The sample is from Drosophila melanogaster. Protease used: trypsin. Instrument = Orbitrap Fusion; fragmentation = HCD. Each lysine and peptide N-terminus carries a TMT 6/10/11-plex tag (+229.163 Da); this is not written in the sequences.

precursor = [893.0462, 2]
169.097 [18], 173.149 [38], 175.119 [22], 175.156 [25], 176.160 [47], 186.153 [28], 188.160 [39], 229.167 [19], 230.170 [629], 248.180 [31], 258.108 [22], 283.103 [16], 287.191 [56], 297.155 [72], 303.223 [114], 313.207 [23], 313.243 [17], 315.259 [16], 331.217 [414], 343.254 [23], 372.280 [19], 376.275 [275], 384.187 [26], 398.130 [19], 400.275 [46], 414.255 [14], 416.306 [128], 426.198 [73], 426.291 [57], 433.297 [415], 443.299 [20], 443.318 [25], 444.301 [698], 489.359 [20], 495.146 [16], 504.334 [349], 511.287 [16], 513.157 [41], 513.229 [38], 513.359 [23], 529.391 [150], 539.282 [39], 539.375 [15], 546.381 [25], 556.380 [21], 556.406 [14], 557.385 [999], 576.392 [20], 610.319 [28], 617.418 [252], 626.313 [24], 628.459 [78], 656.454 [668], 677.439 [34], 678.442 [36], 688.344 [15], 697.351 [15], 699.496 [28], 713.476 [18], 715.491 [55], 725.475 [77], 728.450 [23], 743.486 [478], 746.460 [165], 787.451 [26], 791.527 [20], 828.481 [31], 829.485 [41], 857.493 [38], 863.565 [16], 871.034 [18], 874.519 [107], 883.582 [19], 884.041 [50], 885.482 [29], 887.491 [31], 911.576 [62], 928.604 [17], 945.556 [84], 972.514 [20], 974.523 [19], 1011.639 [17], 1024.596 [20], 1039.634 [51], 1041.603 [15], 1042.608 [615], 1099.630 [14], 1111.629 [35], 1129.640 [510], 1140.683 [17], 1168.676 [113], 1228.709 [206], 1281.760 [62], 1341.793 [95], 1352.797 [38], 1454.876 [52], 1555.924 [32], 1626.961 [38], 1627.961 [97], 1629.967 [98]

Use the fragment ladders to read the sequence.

For the precursor at m/z 893.0462 in charge state 2+, the neutral mass is 1784.078 Da.

y ladder, starting at 19.018 for water plus a proton, read from the C-terminus:
y1 376.275: +357.257 = K(+229.16)
y2 433.297: +57.022 = G
y3 504.334: +71.037 = A
y4 617.418: +113.084 = L/I
y5 746.460: +129.042 = E
y6 874.519: +128.059 = Q
y7 945.556: +71.037 = A
y8 1042.608: +97.052 = P
y9 1129.640: +87.032 = S
y10 1228.709: +99.069 = V
y11 1341.793: +113.084 = L/I
y12 1454.876: +113.083 = L/I
From: last y ion; to: whole peptide (MH+); difference: 330.21 = T with the terminal +229.16

b series, read from the N-terminus, beginning at a proton (1.007):
b1 331.217: +330.210 = T with the terminal +229.16
b2 444.301: +113.084 = L/I
b3 557.385: +113.084 = L/I
b4 656.454: +99.069 = V
b5 743.486: +87.032 = S
b7 911.576: +168.090 = possibly A + P (order not shown)
b8 1039.634: +128.058 = Q
b9 1168.676: +129.042 = E
b10 1281.760: +113.084 = L/I
b11 1352.797: +71.037 = A
Between the last b ion and the whole peptide (MH+ - H2O): 414.28 = possibly G + K(+229.16) (order not shown)

The peptide assignment is TLLVSPAQELAGK, for which the calculated mass is 1784.081 Da. These steps cannot tell L from I.

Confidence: confident
Ions assigned:
int. PA: 169.10
tag ion: 230.17
int. QE: 258.11
int. PAQ: 297.16
a1: 303.22
b1: 331.22
y1: 376.28
int. SPAQ: 384.19
a2: 416.31
int. PAQE: 426.20
b2-H2O: 426.29
y2: 433.30
b2: 444.30
y3: 504.33
a3: 529.39
int. PAQEL: 539.28
b3-H2O: 539.38
b3: 557.39
int. PAQELA: 610.32
y4: 617.42
a4: 628.46
b4: 656.45
a5: 715.49
b5-H2O: 725.48
y5-H2O: 728.45
b5: 743.49
y5: 746.46
y6-NH3: 857.49
y6: 874.52
a7: 883.58
precursor-H2O++: 884.04
b7: 911.58
y7: 945.56
a8: 1011.64
y8-H2O: 1024.60
b8: 1039.63
y8: 1042.61
y9-H2O: 1111.63
y9: 1129.64
a9: 1140.68
b9: 1168.68
y10: 1228.71
b10: 1281.76
y11: 1341.79
b11: 1352.80
y12: 1454.88